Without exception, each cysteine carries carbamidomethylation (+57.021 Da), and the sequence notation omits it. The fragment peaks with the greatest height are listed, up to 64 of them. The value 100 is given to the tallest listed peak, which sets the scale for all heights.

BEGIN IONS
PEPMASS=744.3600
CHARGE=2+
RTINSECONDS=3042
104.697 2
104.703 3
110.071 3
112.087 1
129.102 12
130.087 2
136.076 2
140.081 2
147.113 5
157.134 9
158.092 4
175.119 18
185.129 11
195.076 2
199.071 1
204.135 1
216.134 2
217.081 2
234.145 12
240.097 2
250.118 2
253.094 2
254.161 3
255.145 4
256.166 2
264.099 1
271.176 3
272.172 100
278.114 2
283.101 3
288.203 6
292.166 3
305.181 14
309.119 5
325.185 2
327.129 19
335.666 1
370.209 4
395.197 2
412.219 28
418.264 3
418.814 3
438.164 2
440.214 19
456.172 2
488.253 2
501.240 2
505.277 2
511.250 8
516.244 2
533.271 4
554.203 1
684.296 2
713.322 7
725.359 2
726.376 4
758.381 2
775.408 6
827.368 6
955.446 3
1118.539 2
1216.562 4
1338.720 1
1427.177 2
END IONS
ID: ALANYKNPDNDPR
Probability correct: 90%
Modified residues: none
Calculated monoisotopic mass: 1486.7165 Da
Precursor error: -7.4 ppm
Bonds covered: 9 of 12
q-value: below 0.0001
Source protein: site-specific DNA-methyltransferase (adenine-specific) (BB0912, A0A0H3LJK0)
Position in protein: 266-278
Taxon: Bordetella bronchiseptica
Precursor neutral mass: 1486.705 Da
Identified fragments:
- y2+, 272.172
- int NPD, 327.129
- y1+, 175.119
- b2+, 185.129
- a2+, 157.134
- y6+, 713.322
- y7+, 827.368
- b7+, 775.408
- b4+, 370.209
- y1-NH3+, 158.092
- b5+, 533.271
- b11+, 1216.562
- y2-NH3+, 255.145
- int YK, 292.166
- y8+, 955.446
- y2-H2O+, 254.161
- y9+, 1118.539
- b3+, 256.166
- y4+, 501.240
- a5+, 505.277
- int NY, 278.114
- b7-NH3+, 758.381
- Imm-Y, 136.076
- int NY-CO, 250.118
- b5-NH3+, 516.244
- Imm-R-NH3, 112.087

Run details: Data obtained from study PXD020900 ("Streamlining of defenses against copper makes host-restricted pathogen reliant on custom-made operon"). The sample was obtained from Bordetella bronchiseptica. French press lysis; ultracentrifugation into soluble and insoluble fractions; short SDS-PAGE stacking, one gel slice per sample, in-gel trypsin digestion; nanoLC C18 500 mm, 170 min gradient; Q Exactive HCD top-15 DDA. Cleavage enzyme: trypsin. Mass spectrometer used: Q Exactive.